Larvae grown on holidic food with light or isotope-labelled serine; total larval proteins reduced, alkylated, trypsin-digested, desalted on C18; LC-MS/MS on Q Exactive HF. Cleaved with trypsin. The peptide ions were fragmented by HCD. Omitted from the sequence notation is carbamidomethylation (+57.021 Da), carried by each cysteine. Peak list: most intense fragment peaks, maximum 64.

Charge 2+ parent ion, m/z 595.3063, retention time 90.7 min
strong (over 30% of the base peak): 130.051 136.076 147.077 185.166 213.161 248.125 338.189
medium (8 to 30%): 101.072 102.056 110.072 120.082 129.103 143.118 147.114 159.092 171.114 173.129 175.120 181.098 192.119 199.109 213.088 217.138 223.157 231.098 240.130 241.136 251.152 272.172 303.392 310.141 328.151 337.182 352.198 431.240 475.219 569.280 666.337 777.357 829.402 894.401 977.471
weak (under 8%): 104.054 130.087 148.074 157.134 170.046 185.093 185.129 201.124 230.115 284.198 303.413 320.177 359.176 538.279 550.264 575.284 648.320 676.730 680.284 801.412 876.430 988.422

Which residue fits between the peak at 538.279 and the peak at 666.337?
A residue mass of 128.059, that of glutamine (Q), matches the observed gap of 128.058.

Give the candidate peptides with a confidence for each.
ITHWQYLTQ
Confidence in the match: 0.98

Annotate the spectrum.
- 147.08: y1
- 248.13: y2
- 352.20: b3
- 538.28: b4
- 666.34: b5
- 829.40: b6
- 130.05: y1-NH3
- 230.12: y2-H2O
- 231.10: y2-NH3
- 801.41: a6
- 101.07: immonium Q
- 110.07: immonium H
- 136.08: immonium Y
- 159.09: immonium W

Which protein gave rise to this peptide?
Dynamin-like GTPase OPA1, mitochondrial (Opa1, A1Z9N0), residues 787 to 795 (other genes whose proteins hold it: 1).

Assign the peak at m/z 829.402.
The identity of the m/z 829.402 peak is b6: the first 6 residues (ITHWQY), charge 1+.

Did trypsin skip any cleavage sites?
The peptide contains none.

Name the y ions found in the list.
y1 and y2.